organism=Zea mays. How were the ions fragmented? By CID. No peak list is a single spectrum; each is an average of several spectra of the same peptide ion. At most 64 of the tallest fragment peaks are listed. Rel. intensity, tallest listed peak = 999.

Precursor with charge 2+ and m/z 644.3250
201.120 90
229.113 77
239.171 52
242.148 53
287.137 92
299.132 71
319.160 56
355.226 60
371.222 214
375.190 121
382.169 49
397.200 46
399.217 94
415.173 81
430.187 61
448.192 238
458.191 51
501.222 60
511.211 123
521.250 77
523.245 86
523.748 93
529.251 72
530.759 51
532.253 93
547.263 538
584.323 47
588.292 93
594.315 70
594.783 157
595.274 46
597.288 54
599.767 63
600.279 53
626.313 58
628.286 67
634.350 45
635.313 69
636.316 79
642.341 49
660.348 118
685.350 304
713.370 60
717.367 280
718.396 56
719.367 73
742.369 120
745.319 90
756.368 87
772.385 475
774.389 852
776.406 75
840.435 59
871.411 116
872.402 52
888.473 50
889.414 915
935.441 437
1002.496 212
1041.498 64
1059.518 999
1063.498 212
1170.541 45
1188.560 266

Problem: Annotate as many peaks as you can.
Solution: 319.160: y(3) +DGK, 547.263: y(5) +VE, 660.348: y(6) +I, 717.367: y(7) +G, 774.389: y(8) +G, 889.414: y(9) +D, 1002.496: y(10) +L, 1059.518: y(11) +G, 1188.560: y(12) +E, 594.783: y(12)^2+, 229.113: b(2) +VE, 399.217: b(4) +GL, 628.286: b(7) +DGG, 840.435: b(9) +IV, 430.187: y(4)-18, 529.251: y(5)-18, 642.341: y(6)-18, 871.411: y(9)-18, 1041.498: y(11)-18, 1170.541: y(12)-18, 201.120: a(2), 371.222: a(4), 635.313: precursor-18^2+, 415.173: EGLD internal, 595.274: y(12)^2+ isotope, 872.402: y(9)-18 isotope

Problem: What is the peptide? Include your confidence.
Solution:
1. VEGLDGGIVEDGK - high